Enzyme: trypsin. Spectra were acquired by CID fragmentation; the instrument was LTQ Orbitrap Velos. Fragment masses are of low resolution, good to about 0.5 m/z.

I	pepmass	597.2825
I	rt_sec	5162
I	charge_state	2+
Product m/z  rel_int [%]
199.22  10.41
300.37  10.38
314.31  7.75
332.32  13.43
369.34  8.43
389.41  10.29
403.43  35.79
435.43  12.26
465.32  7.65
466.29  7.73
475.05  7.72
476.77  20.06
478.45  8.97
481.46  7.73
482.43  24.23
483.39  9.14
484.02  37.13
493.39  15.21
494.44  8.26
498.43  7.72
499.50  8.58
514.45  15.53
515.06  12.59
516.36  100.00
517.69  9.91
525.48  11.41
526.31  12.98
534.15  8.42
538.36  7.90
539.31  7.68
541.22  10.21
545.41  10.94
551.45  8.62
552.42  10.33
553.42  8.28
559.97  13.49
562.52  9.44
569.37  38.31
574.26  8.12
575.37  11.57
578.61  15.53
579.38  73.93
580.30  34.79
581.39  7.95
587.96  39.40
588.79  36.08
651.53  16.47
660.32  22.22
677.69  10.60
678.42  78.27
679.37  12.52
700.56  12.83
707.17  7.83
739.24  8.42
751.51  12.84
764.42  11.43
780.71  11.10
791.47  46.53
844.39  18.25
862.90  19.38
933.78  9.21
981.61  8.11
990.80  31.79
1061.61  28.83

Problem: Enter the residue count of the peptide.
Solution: The peptide is 11 residues long.

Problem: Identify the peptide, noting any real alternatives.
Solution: TFADGWLAQAN - 99%

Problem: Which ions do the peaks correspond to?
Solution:
* 314.31 = y3-H2O
* 332.32 = y3
* 403.43 = y4
* 435.43 = b4
* 498.43 = y5-H2O
* 516.36 = y5
* 587.96 = prec-H2O²⁺
* 660.32 = b6-H2O
* 678.42 = b6
* 679.37 = b6 isotope
* 791.47 = b7
* 990.80 = b9
* 1061.61 = b10

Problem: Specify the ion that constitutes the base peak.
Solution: The peak at m/z 516.36 belongs to y5, i.e. the last 5 residues (LAQAN), charge 1+.